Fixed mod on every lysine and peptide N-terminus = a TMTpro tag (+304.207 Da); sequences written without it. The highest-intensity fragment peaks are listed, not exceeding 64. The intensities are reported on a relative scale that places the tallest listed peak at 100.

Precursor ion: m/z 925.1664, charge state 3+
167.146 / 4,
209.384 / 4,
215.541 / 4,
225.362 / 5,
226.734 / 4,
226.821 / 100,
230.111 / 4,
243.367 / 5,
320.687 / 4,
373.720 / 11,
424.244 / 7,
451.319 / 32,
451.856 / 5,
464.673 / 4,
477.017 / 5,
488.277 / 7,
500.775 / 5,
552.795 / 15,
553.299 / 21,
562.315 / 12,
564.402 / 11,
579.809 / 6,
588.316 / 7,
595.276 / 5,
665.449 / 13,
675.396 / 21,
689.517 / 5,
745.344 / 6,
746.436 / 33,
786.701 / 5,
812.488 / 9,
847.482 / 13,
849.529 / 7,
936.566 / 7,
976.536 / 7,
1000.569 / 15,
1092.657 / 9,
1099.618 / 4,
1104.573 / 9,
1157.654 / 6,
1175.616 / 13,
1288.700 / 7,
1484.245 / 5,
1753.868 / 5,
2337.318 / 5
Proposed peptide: AEGLATQEALNQSGVSTM(+15.99)TLK (confident)
Chemical formula: C105[13C]14H203N27[15N]4O41S; Theoretical neutral mass: 2772.4825 Da; Precursor mass error: -1.8 ppm; Share of listed intensity explained: 44%; Precursor neutral mass: 2772.477 Da; Order not fixed by the main ion series: A1-G3, Q7-E8, N11-G14, S16-T17
Peaks accounted for:
ion	m/z
y1	451.319
y2	564.402
y3	665.449
y4	812.488
y6	1000.569
y7	1099.618
b3	562.315
b4	675.396
b5	746.436
b6	847.482
b8	1104.573
b9	1175.616
b10	1288.700
y5-CH4SO	849.529
y6-CH4SO	936.566
y8-CH4SO	1092.657

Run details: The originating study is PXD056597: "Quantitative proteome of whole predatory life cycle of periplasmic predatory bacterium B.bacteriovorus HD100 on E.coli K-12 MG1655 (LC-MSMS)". Sample origin: Bdellovibrio bacteriovorus HD100. Recorded for this sample: strain: HD100 and K-12 MG1655; material: cell pellet; genotype: wild type; medium: Ca/HEPES buffer. Digestion was done with trypsin. Tandem mass spectra were obtained on Orbitrap Fusion Lumos.